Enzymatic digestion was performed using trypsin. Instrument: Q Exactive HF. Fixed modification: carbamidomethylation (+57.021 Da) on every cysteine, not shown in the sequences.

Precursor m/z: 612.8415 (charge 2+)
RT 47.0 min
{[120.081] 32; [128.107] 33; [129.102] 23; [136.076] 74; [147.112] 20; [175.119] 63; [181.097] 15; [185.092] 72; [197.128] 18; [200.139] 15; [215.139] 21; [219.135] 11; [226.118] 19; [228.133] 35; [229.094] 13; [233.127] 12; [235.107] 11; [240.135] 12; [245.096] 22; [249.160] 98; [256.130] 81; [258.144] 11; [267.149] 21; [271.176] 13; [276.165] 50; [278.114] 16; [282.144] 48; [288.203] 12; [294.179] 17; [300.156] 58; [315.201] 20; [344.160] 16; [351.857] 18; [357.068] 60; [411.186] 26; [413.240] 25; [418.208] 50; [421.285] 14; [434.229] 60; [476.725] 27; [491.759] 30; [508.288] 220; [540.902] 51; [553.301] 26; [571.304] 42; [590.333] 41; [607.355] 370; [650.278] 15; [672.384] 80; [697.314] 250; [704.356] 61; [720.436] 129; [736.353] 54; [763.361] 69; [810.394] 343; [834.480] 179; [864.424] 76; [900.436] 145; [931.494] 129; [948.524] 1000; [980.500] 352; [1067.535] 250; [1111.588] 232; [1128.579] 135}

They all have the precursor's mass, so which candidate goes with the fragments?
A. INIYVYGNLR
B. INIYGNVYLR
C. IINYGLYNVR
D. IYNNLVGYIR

D, i.e. IYNNLVGYIR. For the b and y ions, the match counts are 4 for A, 4 for B, 2 for C and 8 for D.

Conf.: very high, 99%
Matched peaks: y8 (948.524), y5 (607.355), y9 (1111.588), y4 (508.288), y7 (834.480), y8-NH3 (931.494), y6 (720.436), a2 (249.160), imm(Y) (136.076), y1 (175.119), y5-NH3 (590.333), int(NL) (228.133), int(YN) (278.114), int(NL-CO) (200.139), y2-NH3 (271.176), int(NN) (229.094), y2 (288.203)